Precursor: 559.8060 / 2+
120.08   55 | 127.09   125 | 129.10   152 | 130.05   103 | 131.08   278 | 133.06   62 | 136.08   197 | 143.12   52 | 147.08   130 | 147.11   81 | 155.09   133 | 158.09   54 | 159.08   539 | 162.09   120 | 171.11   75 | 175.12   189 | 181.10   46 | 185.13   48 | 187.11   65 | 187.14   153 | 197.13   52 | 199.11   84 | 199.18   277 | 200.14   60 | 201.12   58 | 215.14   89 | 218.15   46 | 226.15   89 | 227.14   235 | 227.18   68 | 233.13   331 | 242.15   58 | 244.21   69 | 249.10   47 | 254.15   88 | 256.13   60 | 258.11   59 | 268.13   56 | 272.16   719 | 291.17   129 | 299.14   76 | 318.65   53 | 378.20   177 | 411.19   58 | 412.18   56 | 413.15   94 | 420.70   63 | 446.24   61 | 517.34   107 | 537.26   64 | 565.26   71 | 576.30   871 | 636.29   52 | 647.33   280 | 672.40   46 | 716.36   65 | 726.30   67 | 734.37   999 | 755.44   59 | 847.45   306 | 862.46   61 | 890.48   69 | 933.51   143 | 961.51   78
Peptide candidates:
1. SALISAPTSSGK (99%)
Modifications: none; Chemical formula: C47H83N13O18; Calculated monoisotopic mass: 1117.5979 Da; Precursor mass error: -0.4 ppm; Matched intensity: 59%; Backbone bonds with an ion: 8 of 11; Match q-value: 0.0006; Species: Salpingoeca rosetta; Neutral mass: 1117.597 Da; Residues the ladder does not order: S1-A2, P7-T8, S10-G11
Identified fragments:
120.08   55 "?" | 127.09   125 "?" | 129.10   152 "y1-H2O+" | 130.05   103 "?" | 131.08   278 "a2+" | 133.06   62 "?" | 136.08   197 "?" | 143.12   52 "?" | 147.08   130 "?" | 147.11   81 "y1+" | 155.09   133 "?" | 158.09   54 "?" | 159.08   539 "b2+" | 162.09   120 "?" | 171.11   75 "internal PT-CO" | 175.12   189 "?" | 181.10   46 "internal PT-H2O" | 185.13   48 "internal AL" | 187.11   65 "y2-NH3+" | 187.14   153 "?" | 197.13   52 "?" | 199.11   84 "internal PT" | 199.18   277 "internal LI-CO" | 200.14   60 "?" | 201.12   58 "internal IS" | 215.14   89 "?" | 218.15   46 "?" | 226.15   89 "?" | 227.14   235 "?" | 227.18   68 "internal LI" | 233.13   331 "?" | 242.15   58 "?" | 244.21   69 "?" | 249.10   47 "?" | 254.15   88 "b3-H2O+" | 256.13   60 "internal SAP" | 258.11   59 "?" | 268.13   56 "?" | 272.16   719 "b3+" | 291.17   129 "y3+" | 299.14   76 "?" | 318.65   53 "?" | 378.20   177 "y4+" | 411.19   58 "?" | 412.18   56 "?" | 413.15   94 "?" | 420.70   63 "?" | 446.24   61 "?" | 517.34   107 "?" | 537.26   64 "?" | 565.26   71 "?" | 576.30   871 "y6+" | 636.29   52 "?" | 647.33   280 "y7+" | 672.40   46 "?" | 716.36   65 "y8-H2O+" | 726.30   67 "?" | 734.37   999 "y8+" | 755.44   59 "?" | 847.45   306 "y9+" | 862.46   61 "?" | 890.48   69 "?" | 933.51   143 "?" | 961.51   78 "?"

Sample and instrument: Photoaffinity probe (7.5 µM) labelling with UV crosslinking, then click chemistry to biotin-TAMRA. Streptavidin enrichment with on-bead trypsin/Lys-C digestion, or in-gel digestion. Nano-LC on a 50 cm C18 column, DDA on Q Exactive Plus/HF. The digestion used trypsin.